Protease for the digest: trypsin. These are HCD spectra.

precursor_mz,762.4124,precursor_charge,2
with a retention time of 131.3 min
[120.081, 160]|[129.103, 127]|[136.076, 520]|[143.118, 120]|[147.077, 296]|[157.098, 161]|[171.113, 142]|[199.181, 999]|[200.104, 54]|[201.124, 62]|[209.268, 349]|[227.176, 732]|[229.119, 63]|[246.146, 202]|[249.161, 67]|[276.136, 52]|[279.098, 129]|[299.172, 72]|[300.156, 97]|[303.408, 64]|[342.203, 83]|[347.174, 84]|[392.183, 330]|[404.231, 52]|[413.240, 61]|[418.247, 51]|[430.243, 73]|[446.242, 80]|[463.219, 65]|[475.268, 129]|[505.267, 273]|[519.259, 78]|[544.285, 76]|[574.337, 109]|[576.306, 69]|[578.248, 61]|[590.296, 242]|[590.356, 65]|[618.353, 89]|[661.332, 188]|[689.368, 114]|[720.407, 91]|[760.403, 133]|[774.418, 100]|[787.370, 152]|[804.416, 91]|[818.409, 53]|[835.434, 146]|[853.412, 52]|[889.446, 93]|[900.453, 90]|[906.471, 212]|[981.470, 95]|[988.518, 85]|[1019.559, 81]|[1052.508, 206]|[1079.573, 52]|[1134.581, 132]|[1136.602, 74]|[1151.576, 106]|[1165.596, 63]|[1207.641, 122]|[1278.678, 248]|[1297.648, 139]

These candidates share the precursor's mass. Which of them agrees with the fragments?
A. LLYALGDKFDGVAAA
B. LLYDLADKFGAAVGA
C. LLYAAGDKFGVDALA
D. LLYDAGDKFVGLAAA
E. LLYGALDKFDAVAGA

Answer: B, LLYDLADKFGAAVGA.

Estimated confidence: 99%
Labelled peaks: 147.077 = y2; 246.146 = y3; 720.407 = y8; 835.434 = y9; 906.471 = y10; 1019.559 = y11; 1134.581 = y12; 1297.648 = y13; 227.176 = b2; 505.267 = b4; 618.353 = b5; 804.416 = b7; 1079.573 = b9; 1136.602 = b10; 1207.641 = b11; 1278.678 = b12; 299.172 = y4-H2O; 818.409 = y9-NH3; 889.446 = y10-NH3; 199.181 = a2; 590.356 = a5; 129.103 = int VG-CO; 143.118 = int AV-CO; 157.098 = int VG; 171.113 = int AV; 200.104 = int GAA; 201.124 = int DL-CO; 229.119 = int DL; 276.136 = int FGA; 279.098 = int YD; 300.156 = int DLA; 347.174 = int FGAA; 392.183 = int LYD; 404.231 = int KFGA; 463.219 = int YDLA; 120.081 = immonium F; 136.076 = immonium Y